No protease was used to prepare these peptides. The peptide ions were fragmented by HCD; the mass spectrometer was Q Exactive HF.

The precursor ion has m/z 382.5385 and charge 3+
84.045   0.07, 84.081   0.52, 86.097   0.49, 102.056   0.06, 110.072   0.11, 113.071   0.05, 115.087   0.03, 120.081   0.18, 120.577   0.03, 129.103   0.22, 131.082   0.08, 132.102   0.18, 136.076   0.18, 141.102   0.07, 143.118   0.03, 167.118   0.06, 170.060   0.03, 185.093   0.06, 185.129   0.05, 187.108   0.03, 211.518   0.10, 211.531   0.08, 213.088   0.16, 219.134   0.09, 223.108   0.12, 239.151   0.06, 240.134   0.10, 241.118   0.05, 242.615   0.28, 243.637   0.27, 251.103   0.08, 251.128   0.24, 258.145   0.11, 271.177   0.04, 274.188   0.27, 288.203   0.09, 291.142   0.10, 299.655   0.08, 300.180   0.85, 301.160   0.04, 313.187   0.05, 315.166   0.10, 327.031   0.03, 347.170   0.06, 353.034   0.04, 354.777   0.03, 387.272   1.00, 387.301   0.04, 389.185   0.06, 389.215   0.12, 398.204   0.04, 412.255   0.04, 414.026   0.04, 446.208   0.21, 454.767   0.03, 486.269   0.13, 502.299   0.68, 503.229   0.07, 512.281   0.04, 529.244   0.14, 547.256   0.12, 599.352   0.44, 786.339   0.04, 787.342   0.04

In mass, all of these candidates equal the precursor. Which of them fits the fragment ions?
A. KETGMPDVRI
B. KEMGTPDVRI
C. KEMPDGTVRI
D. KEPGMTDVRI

Option B.

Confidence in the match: firm
Fragment assignments:
84.045: imm E-18
84.081: imm K-17
86.097: imm L/I
102.056: imm E
132.102: y1
185.093: int PD-28
213.088: int PD
240.134: b2-18
241.118: b2-17
258.145: b2
271.177: y2-17
288.203: y2
300.180: y5^2
387.272: y3
389.185: b3
446.208: b4
502.299: y4
529.244: b5-18
547.256: b5
599.352: y5